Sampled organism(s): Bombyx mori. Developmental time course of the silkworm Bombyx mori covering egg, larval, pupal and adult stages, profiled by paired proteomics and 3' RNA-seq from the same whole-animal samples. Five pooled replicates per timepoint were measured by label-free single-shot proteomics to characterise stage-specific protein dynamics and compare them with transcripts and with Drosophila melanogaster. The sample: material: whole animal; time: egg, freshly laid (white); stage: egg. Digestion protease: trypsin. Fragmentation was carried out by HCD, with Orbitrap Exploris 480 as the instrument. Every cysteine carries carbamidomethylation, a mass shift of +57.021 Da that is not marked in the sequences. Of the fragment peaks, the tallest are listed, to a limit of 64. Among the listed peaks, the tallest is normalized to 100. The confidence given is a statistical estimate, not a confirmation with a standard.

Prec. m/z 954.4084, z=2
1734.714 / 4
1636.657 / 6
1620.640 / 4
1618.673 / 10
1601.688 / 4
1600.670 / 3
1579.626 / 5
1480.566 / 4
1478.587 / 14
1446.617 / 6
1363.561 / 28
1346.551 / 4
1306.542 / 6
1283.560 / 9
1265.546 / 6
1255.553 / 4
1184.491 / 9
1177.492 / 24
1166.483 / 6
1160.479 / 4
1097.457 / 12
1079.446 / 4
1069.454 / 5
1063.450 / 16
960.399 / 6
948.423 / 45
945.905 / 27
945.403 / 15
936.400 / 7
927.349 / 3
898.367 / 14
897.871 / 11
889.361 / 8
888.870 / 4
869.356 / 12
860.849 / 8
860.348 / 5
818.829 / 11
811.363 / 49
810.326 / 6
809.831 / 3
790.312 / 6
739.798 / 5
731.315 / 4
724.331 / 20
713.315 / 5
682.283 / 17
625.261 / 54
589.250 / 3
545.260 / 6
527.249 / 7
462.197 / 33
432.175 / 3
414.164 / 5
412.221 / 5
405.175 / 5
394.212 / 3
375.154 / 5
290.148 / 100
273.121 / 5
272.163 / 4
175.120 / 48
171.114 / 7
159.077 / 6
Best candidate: LGTGTDGENDHSVYGDDR (99%)
PTMs: none
Explained intensity: 92%
Bonds covered: 17 of 17
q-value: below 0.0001
From protein: Hemolymph protein (Q05432)
Location: 177-194
Taxon: Bombyx mori
Observed mass: 1906.802 Da
Residues whose order the peaks leave open: none
Labelled peaks:
| m/z | ion |
|---|---|
| 159.077 | int. GT |
| 171.114 | b2 |
| 175.120 | y1 |
| 272.163 | b3 |
| 273.121 | y2-17 |
| 290.148 | y2 |
| 375.154 | int. TGTD |
| 405.175 | y3 |
| 412.221 | b5-18 |
| 462.197 | y4 |
| 527.249 | b6-18 |
| 545.260 | b6 |
| 589.250 | y10^2 |
| 625.261 | y5 |
| 682.283 | y12^2 |
| 713.315 | b8-18 |
| 724.331 | y6 |
| 739.798 | y13^2 |
| 810.326 | y15-17^2 |
| 811.363 | y7 |
| 818.829 | y15^2 |
| 860.348 | y16-18^2 |
| 860.849 | y16-17^2 |
| 869.356 | y16^2 |
| 888.870 | y17-18^2 |
| 889.361 | y17-17^2 |
| 897.871 | y17^2 |
| 898.367 | y17^2 isotope |
| 945.403 | prec-18^2 |
| 945.905 | prec-18^2 isotope |
| 948.423 | y8 |
| 960.399 | b10 |
| 1063.450 | y9 |
| 1069.454 | a11 |
| 1079.446 | b11-18 |
| 1097.457 | b11 |
| 1166.483 | b12-18 |
| 1177.492 | y10 |
| 1184.491 | b12 |
| 1265.546 | b13-18 |
| 1283.560 | b13 |
| 1306.542 | y11 |
| 1363.561 | y12 |
| 1446.617 | b14 |
| 1478.587 | y13 |
| 1579.626 | y14 |
| 1600.670 | b16-18 |
| 1618.673 | b16 |
| 1636.657 | y15 |